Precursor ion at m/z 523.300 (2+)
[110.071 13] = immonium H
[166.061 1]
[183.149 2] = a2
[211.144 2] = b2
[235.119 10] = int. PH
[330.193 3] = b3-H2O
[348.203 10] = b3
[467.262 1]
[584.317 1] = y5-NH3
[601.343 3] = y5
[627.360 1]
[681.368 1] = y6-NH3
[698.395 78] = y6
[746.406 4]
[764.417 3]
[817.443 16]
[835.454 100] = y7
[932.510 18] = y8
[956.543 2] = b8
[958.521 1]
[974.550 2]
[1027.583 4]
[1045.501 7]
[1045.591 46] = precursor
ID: LPHPNRIQA
Confidence in the match: 99%
Modifications: none | Molecular formula: C46H76N16O12 | Bonds covered: 5 of 8 | From protein: Y-box-binding protein 3 (YBX3, P16989) | Residues: 253-261

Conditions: The sample was prepared from Homo sapiens. Conditions of this sample: material: primary tumor tissue (colon); clinical group: colorectal adenocarcinoma; extract: HLA class I peptides (W6/32 immunoprecipitation). Data were acquired on peptides that had not been treated with a protease. The instrument in this experiment was Orbitrap Ascend.